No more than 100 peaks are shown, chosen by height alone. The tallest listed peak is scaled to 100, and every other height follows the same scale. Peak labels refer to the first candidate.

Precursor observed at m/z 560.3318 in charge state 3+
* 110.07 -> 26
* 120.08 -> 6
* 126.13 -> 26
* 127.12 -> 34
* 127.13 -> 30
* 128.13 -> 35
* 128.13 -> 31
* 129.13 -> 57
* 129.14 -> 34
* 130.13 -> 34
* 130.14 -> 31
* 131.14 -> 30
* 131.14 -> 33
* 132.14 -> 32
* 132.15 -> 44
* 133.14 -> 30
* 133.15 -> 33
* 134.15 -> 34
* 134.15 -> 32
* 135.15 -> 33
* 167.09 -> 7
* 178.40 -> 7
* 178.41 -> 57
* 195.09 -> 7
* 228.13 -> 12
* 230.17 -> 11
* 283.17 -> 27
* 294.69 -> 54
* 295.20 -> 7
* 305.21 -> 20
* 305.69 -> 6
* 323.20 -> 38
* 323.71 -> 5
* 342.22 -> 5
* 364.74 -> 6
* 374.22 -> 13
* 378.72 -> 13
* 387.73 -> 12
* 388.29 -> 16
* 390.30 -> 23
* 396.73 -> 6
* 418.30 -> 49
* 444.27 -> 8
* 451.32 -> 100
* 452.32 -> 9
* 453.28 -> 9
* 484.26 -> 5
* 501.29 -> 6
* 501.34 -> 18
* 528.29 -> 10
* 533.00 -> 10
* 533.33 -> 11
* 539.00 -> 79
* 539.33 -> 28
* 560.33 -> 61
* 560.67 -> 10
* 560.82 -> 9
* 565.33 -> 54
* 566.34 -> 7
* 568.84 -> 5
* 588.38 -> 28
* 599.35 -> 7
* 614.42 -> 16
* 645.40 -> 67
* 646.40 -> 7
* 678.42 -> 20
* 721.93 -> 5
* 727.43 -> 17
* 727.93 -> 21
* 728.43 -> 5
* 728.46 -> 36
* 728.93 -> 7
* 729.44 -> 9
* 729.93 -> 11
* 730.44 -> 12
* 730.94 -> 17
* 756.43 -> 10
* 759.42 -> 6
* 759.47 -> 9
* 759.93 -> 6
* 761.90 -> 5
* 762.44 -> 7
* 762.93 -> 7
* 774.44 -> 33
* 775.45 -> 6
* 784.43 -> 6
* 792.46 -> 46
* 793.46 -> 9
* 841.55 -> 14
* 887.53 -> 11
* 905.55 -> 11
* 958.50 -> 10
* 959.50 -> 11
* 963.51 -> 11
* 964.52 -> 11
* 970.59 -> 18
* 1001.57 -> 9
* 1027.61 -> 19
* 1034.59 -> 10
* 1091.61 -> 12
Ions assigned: y1 (451.32), y2 (588.38), y2^2+ (294.69), y3 (645.40), y3^2+ (323.20), y4 (774.44), y4^2+ (387.73), y5 (887.53), y5^2+ (444.27), y6 (1001.57), y6^2+ (501.29), b1 (418.30), b2 (565.33), b3 (678.42), b4 (792.46), b5 (905.55), b6 (1034.59), b7 (1091.61), y4-H2O (756.43), y4-H2O^2+ (378.72), b2-CH4SO (501.34), b3-CH4SO (614.42), b4-CH4SO (728.46), b5-CH4SO (841.55), b6-CH4SO (970.59), b7-CH4SO (1027.61), a1 (390.30), precursor-CH4SO^3+ (539.00), GH-CO internal (167.09), GH internal (195.09), LN internal (228.13), H immonium (110.07), whole tag (305.21), reporter ion (126.13), reporter ion (127.12), reporter ion (127.13), reporter ion (128.13), reporter ion (128.13), reporter ion (129.13), reporter ion (129.14), reporter ion (130.13), reporter ion (130.14), reporter ion (131.14), reporter ion (131.14), reporter ion (132.14), reporter ion (132.15), reporter ion (133.14), reporter ion (133.15), reporter ion (134.15), reporter ion (134.15), reporter ion (135.15), y2^2+ iso1 (295.20), y3^2+ iso1 (323.71), y1 iso1 (452.32), precursor-CH4SO^3+ iso1 (539.33), b2 iso1 (566.34), y3 iso1 (646.40), y4 iso1 (775.45), b4 iso1 (793.46)
Candidate: [TMTpro]-IM[Oxidation]LNLEGHK[TMTpro]
P(correct): 99%
Lower-ranked matches: none
PTMs: a TMTpro tag on the N-terminus, oxidation on M2 and a TMTpro tag on K9; Calculated mass: 1677.9733 Da; Mass error: +0.2 ppm; Explained intensity: 76%; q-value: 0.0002; From protein: FYVE, RhoGEF and PH domain-containing protein 6 (FGD6, Q6ZV73); Protein's organism: Homo sapiens; Neutral mass: 1677.974 Da

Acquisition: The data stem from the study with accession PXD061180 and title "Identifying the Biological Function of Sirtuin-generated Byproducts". In terms of species, the sample is from Homo sapiens. Cleaved with trypsin. Instrument: Orbitrap Fusion Lumos, HCD.